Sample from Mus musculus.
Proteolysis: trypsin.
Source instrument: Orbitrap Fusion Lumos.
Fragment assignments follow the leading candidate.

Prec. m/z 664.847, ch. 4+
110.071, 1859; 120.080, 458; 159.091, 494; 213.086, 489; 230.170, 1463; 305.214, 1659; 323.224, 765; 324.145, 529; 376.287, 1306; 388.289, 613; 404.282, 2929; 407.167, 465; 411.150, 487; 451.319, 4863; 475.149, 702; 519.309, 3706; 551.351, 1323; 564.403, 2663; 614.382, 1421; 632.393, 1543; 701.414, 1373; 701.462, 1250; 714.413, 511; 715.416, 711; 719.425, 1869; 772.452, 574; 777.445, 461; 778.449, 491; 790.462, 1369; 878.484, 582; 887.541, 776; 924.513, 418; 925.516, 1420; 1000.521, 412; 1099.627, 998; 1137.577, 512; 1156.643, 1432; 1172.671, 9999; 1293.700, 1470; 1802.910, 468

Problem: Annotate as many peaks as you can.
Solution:
  451.319 y1
  564.403 y2
  701.462 y3
  887.541 y4
  1099.627 y6
  1156.643 y7
  1293.700 y8
  404.282 b1
  519.309 b2
  632.393 b3
  719.425 b4
  790.462 b5
  1802.910 y13-CH4SO
  614.382 b3-H2O
  701.414 b4-H2O
  772.452 b5-H2O
  376.287 a1
  213.086 internal-PD
  324.145 internal-WH
  407.167 internal-HGPD
  475.149 internal-PDM[+15.9949]D
  110.071 H immonium
  159.091 W immonium
  305.214 cleaved tag

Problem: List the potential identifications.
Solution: [+304.2071]-VDISAPDM[+15.9949]DVHGPDWHLK[+304.2071] [99%]

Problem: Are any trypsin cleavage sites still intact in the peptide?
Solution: Count: 0.

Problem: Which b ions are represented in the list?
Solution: b1, b2, b3, b4 and b5.

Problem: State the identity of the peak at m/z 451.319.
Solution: Ion: y1. m/z: 451.319. Corresponds to the last residue (K), charge 1+.

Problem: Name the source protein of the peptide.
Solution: AHNAK nucleoprotein (Ahnak, E9Q616), residues 4076 to 4093.